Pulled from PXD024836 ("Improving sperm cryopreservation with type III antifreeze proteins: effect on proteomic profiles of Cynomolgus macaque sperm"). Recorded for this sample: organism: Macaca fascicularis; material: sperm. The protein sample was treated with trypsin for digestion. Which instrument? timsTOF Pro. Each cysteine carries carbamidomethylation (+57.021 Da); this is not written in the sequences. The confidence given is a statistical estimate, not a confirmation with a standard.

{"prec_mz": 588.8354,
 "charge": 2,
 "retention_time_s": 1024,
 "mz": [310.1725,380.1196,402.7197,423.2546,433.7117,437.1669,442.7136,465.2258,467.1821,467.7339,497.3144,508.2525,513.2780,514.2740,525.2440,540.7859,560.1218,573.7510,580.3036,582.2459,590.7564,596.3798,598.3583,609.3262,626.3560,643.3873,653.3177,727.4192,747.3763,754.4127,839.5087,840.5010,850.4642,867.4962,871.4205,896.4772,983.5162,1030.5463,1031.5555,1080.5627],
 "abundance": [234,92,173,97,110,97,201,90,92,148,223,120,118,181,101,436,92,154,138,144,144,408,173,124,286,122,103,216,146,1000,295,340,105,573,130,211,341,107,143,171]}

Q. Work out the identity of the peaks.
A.
m/z 310.1725: y2
m/z 423.2546: y3
m/z 513.2780: b4
m/z 626.3560: b5
m/z 754.4127: b6
m/z 867.4962: b7
m/z 609.3262: b5-NH3
m/z 850.4642: b7-NH3
m/z 598.3583: a5

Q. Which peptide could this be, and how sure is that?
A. RLENLQIYK - 98%